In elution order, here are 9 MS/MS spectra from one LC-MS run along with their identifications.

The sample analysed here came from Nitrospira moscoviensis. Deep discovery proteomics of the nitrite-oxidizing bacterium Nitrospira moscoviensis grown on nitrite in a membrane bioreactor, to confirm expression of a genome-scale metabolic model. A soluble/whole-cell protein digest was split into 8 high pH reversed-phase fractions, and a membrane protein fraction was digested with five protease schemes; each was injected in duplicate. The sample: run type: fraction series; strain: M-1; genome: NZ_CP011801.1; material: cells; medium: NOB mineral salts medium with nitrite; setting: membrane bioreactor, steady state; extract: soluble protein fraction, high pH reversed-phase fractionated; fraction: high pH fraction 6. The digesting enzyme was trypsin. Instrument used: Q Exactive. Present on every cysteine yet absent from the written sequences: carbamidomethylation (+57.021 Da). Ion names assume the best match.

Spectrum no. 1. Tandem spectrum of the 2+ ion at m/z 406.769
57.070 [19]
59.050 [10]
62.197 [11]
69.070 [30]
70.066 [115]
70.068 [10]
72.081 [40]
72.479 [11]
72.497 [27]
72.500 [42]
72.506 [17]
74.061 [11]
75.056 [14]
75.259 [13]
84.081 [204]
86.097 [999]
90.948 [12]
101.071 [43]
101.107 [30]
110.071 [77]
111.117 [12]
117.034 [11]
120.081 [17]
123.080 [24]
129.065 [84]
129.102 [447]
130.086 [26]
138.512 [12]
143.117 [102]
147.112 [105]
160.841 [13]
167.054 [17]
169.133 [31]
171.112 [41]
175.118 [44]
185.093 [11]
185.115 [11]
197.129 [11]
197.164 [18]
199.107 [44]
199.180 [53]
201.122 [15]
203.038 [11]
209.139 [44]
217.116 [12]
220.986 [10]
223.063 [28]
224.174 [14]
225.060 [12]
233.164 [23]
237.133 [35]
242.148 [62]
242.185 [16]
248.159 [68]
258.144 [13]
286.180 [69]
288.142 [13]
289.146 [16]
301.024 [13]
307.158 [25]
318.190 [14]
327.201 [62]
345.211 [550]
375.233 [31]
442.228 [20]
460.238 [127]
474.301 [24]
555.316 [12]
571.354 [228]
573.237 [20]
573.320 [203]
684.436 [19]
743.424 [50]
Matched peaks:
y1 +R 175.118
y3 +SL 375.233
y4 +V 474.301
y5 +P 571.354
y5²⁺ 286.180
y6 +L 684.436
b2 +KL 242.185
b2-H2O 224.174
a1 101.107
imm(P) 70.066
imm(V) 72.081
imm(K-NH3) 84.081
imm(L/I) 86.097
Interpretation: KLPVSLR (prob. 99%)
PTMs: none | Chemical formula: C37H69N11O9 | Matched intensity: 39% | Source protein: 4-alpha-glucanotransferase (malQ, A0A0K2G9G5) | Taxon: Nitrospira moscoviensis | Order not fixed by the main ion series: S5-L6
Probable second peptide in the scan: AGIIDPTK, 2+, precursor 407.73. Ions: b2 129.065, y1 147.112, b3 242.148, y2 248.159, y3 345.211, y4 460.238, y5 573.320, y7 743.424

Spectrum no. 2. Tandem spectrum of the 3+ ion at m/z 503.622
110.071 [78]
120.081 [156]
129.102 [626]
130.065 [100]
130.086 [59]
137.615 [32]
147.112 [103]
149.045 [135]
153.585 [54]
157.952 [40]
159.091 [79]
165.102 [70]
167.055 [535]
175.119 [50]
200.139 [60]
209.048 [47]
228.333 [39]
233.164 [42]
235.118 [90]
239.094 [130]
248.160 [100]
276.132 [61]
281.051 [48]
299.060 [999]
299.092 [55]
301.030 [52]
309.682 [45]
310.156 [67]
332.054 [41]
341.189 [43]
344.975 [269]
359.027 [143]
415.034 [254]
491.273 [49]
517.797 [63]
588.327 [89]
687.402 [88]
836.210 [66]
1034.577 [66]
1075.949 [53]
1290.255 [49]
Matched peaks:
y1 +K 147.112
y2 +T 248.160
y6 588.327
y7 +V 687.402
y10²⁺ +PHL 517.797
b2 +AK 200.139
y1-H2O 129.102
y1-NH3 130.086
b3-H2O²⁺ 165.102
imm(H) 110.071
imm(F) 120.081
Interpretation: AKFQPHLVGPSVTK (prob. 90%)
PTMs: none | Chemical formula: C70H113N19O18 | Matched intensity: 29% | Source protein: Uncharacterized protein (NITMOv2_1415, A0A0K2GB78) | Taxon: Nitrospira moscoviensis | Order not fixed by the main ion series: A1-K2, F3-Q4, P5-L7, G9-V12

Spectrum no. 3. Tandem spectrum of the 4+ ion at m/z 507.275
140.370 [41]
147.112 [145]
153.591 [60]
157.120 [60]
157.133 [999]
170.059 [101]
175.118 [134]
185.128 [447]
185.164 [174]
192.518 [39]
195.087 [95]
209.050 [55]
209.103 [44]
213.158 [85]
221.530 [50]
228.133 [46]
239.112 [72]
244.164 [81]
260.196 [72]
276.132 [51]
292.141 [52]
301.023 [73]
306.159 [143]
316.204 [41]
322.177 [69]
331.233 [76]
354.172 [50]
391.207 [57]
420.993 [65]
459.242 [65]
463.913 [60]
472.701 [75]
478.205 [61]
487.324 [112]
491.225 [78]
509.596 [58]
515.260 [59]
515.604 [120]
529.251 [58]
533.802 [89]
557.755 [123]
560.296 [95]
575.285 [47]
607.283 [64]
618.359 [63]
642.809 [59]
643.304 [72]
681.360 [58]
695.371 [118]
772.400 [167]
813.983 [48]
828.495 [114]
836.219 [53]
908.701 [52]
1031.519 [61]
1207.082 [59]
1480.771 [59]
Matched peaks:
y1 +K 147.112
y2 +L 260.196
y3 +A 331.233
y5 +GV 487.324
y5²⁺ 244.164
y8 +NNL 828.495
y10²⁺ +TH 533.802
y13²⁺ +HAD 695.371
y13³⁺ 463.913
y15²⁺ +PG 772.400
y15³⁺ 515.260
b2 +AL 185.128
a2 157.133
internal GH 195.087
internal HA 209.103
internal LN 228.133
internal TH 239.112
internal PGH 292.141
internal PGHAD 478.205
Interpretation: ALALNPGHADTHNNLGVALK (prob. 90%)
PTMs: none | Chemical formula: C88H144N28O27 | Matched intensity: 52% | Source protein: Uncharacterized protein (NITMOv2_3243, A0A0K2GFA2) | Taxon: Nitrospira moscoviensis | Order not fixed by the main ion series: A1-L2, A3-N5, P6-G7, H8-D10, T11-H12, N13-L15, G16-V17

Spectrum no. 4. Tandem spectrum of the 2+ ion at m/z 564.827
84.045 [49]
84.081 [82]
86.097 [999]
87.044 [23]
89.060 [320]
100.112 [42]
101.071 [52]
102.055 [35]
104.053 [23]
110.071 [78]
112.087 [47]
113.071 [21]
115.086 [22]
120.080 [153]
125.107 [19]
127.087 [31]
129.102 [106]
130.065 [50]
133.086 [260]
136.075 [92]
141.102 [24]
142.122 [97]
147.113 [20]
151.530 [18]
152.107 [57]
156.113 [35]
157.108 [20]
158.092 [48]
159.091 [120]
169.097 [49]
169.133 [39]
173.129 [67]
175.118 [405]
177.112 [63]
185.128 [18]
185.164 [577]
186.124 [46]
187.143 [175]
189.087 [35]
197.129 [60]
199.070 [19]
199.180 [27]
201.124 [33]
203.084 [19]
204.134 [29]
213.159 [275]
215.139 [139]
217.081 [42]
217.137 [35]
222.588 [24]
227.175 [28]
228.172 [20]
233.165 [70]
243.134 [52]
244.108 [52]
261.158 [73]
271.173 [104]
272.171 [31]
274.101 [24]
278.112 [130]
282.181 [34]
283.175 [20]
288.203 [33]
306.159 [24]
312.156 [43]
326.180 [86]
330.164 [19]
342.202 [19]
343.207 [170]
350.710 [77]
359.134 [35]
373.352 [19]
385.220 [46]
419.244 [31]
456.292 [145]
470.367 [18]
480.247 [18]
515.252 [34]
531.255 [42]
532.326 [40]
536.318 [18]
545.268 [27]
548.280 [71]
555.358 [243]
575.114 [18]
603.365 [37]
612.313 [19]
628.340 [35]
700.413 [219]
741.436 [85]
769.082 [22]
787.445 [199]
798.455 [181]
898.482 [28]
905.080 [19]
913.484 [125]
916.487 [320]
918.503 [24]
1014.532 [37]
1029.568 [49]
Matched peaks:
y1 +R 175.118
y2 +M 306.159
y3 +L 419.244
y4 +L 532.326
y5 +A 603.365
y6 +P 700.413
y6²⁺ 350.710
y7 +S 787.445
y8 +E 916.487
y9 +L 1029.568
b2 +VL 213.159
b3 +E 342.202
y1-H2O 157.108
y1-NH3 158.092
y7-H2O²⁺ 385.220
y8-H2O 898.482
a2 185.164
internal PA-CO 141.102
internal PA 169.097
internal AL 185.128
internal ES-CO 189.087
internal ES-H2O 199.070
internal LL-CO 199.180
internal ES 217.081
internal LL 227.175
internal LE 243.134
internal PAL 282.181
imm(E-H2O) 84.045
imm(L/I) 86.097
imm(E) 102.055
imm(M) 104.053
imm(R-NH3) 112.087
Interpretation: VLESPALLMR (prob. 90%)
PTMs: none | Chemical formula: C50H89N13O14S | Matched intensity: 46% | Source protein: Bifunctional uridylyltransferase/uridylyl-removing enzyme (glnD, A0A0K2GAR8) | Taxon: Nitrospira moscoviensis | Order not fixed by the main ion series: none
Probable second peptide in the scan: LTDGWVLPAR, 2+, precursor 564.31. Ions: b2 215.139, b3 330.164, y3 343.207, y4 456.292, y5 555.358, y6 741.436, y7 798.455, y8 913.484, y9 1014.532

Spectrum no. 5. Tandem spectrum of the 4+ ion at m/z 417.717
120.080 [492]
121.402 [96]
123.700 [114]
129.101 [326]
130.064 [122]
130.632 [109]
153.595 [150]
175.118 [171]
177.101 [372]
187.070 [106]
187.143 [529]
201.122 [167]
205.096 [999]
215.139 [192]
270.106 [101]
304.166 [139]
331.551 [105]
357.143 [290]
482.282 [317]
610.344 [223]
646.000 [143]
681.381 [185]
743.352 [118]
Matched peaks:
y1 +R 175.118
y4 +AHV 482.282
y5 +Q 610.344
y6 +A 681.381
b2 +TL 215.139
b7 743.352
a2 187.143
Interpretation: TLLDANDLMAQAHVR (prob. 90%)
PTMs: none | Chemical formula: C70H118N22O23S | Matched intensity: 31% | Source protein: CBS domain-containing protein (NITMOv2_1775, A0A0K2GB69) | Taxon: Nitrospira moscoviensis | Order not fixed by the main ion series: T1-L2, L3-D7, L8-M9, A12-V14

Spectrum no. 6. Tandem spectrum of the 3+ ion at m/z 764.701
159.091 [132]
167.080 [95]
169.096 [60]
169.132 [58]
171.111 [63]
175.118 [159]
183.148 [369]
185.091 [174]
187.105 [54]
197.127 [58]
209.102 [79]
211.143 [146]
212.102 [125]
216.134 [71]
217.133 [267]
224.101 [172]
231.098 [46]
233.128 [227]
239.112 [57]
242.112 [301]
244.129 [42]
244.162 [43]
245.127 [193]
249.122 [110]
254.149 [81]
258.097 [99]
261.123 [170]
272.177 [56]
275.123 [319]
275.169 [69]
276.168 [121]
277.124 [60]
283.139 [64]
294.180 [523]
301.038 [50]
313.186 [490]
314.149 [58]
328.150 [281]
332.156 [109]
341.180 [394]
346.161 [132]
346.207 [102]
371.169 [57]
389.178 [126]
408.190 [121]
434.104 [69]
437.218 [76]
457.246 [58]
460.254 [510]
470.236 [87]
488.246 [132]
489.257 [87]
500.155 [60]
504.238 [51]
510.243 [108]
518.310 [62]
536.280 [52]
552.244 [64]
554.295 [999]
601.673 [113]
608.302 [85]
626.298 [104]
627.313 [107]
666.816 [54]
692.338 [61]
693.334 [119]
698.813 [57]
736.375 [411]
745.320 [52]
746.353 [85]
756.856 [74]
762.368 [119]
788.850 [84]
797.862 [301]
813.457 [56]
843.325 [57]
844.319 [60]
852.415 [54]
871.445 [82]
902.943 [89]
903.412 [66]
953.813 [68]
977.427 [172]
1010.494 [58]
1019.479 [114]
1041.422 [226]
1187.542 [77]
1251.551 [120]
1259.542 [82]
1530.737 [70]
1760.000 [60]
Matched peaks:
y2 +FK 294.180
y3 +Y 457.246
y4 +P 554.295
y10 1259.542
y11²⁺ +H 698.813
y13²⁺ +PT 797.862
y15²⁺ +PI 902.943
b2 +FP 245.127
b3 +S 332.156
b4 +G 389.178
b5 +V 488.246
y2-H2O 276.168
y11-CH4SO²⁺ 666.816
y13-H2O²⁺ 788.850
b3-H2O 314.149
b4-H2O 371.169
b5-H2O 470.236
a2 217.133
a5 460.254
internal PSG-H2O 224.101
internal PSG 242.112
internal SGV 244.129
internal GVP 254.149
internal PSGV 341.180
internal PYF 408.190
Interpretation: FPSGVPIPTHTDQM(ox)VDPYFK (prob. 99%)
PTMs: oxidation on M14 | Chemical formula: C106H154N24O31S | Matched intensity: 41% | Source protein: Putative Carboxymethylenebutenolidase (NITMOv2_2241, A0A0K2GDG4) | Taxon: Nitrospira moscoviensis | Order not fixed by the main ion series: F1-P2, P6-I7, P8-T9, T11-D16, F19-K20

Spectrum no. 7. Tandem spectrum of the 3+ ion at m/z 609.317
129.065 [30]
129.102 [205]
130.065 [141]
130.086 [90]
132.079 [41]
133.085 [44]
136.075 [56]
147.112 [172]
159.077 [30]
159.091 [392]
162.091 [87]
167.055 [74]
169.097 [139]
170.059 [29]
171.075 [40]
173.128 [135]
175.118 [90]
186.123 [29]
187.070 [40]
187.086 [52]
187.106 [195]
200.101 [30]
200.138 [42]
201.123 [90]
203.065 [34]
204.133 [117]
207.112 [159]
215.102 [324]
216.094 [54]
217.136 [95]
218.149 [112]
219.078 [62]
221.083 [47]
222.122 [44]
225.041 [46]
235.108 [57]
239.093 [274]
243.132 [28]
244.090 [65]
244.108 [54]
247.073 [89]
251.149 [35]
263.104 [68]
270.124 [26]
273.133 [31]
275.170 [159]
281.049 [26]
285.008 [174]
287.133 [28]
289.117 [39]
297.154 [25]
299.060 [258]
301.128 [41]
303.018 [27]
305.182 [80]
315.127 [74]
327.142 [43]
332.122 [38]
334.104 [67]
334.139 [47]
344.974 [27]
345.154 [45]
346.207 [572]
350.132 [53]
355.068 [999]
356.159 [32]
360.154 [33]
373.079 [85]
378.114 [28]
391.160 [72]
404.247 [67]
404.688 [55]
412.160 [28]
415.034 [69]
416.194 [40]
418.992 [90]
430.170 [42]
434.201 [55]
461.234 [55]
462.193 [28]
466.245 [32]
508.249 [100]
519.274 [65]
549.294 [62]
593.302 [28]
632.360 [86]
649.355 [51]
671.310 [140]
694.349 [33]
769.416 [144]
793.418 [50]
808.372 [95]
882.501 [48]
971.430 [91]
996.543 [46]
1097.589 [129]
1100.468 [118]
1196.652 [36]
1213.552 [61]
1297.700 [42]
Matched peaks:
y1 +K 147.112
y2 +G 204.133
y3 +T 305.182
y4 +V 404.247
y5 +D 519.274
y6 +L 632.360
y7 +H 769.416
y8 +I 882.501
y9 +N 996.543
y10 +T 1097.589
y10²⁺ 549.294
y11 +V 1196.652
y12 +T 1297.700
y12²⁺ 649.355
b2 +VD 215.102
y1-H2O 129.102
y1-NH3 130.086
y2-H2O 186.123
a2 187.106
internal DAG 244.090
internal GWT-H2O 327.142
internal GWT 345.154
internal DAGW 430.170
imm(W) 159.091
Interpretation: VDAGWTVTNIHLDVTGK (prob. 99%)
PTMs: none | Chemical formula: C81H128N22O26 | Matched intensity: 28% | Source protein: Osmotically inducible, stress-inducible membrane protein (osmC, A0A0K2GCW1) | Taxon: Nitrospira moscoviensis | Order not fixed by the main ion series: V1-D2, A3-W5

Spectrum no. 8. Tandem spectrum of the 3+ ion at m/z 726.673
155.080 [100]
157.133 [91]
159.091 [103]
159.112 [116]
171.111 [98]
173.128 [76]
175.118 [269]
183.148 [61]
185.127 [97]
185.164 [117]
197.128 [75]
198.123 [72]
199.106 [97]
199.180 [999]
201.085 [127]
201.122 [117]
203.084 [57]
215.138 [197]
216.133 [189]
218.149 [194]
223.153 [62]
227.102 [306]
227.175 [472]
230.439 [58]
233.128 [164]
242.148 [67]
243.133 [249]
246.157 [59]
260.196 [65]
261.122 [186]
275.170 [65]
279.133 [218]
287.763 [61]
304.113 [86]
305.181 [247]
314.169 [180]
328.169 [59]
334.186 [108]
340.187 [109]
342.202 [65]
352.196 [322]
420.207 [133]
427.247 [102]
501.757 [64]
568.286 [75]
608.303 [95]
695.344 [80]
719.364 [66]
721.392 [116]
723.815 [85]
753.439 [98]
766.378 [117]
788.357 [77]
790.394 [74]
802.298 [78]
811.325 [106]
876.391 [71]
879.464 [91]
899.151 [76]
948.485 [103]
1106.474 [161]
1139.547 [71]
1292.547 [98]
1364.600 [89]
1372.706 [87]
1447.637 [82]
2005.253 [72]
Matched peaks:
y2 +KA 218.149
y3 +S 305.181
y4 +D 420.207
y9 1106.474
y10 +W 1292.547
y14²⁺ 876.391
b2 +IL 227.175
y2-NH3 201.122
y13-NH3²⁺ 811.325
a2 199.180
internal LEA 314.169
imm(W) 159.091
Interpretation: ILEAIQM(ox)AWHEEYQDSKA (prob. 90%)
PTMs: oxidation on M7 | Chemical formula: C96H144N24O32S | Matched intensity: 33% | Source protein: Iron-sulfur cluster assembly protein IscX (iscX, A0A0K2GIC7) | Taxon: Nitrospira moscoviensis | Order not fixed by the main ion series: E3-A4, I5-A8, H10-Q14, K17-A18

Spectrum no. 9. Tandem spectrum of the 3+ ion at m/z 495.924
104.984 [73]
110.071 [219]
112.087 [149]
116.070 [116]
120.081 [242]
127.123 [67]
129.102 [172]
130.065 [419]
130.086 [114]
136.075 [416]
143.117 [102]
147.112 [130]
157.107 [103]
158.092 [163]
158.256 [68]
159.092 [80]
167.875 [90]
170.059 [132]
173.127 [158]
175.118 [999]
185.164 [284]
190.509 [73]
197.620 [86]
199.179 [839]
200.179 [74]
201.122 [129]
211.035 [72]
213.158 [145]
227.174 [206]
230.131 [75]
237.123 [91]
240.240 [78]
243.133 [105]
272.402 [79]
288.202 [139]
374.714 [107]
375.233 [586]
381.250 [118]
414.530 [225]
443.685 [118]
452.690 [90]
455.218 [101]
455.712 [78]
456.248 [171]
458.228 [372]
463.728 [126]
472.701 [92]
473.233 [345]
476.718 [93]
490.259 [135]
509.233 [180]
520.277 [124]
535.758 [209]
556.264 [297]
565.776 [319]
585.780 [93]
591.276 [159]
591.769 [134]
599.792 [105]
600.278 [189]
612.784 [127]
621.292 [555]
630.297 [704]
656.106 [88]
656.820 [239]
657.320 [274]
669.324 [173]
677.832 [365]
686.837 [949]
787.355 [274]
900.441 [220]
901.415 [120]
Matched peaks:
y1 +R 175.118
y8²⁺ 565.776
y9²⁺ +E 630.297
y10²⁺ +L 686.837
y10³⁺ 458.228
b2 +LL 227.174
y1-H2O 157.107
y1-NH3 158.092
y9-H2O²⁺ 621.292
y10-H2O²⁺ 677.832
a2 199.179
imm(R-NH3) 112.087
Interpretation: LLERCPEERQR (prob. 90%)
PTMs: only the fixed ones | Chemical formula: C60H104N22O20S | Matched intensity: 38% | Source protein: Uncharacterized protein (NITMOv2_2635, A0A0K2GDM1) | Taxon: Nitrospira moscoviensis | Order not fixed by the main ion series: R4-Q10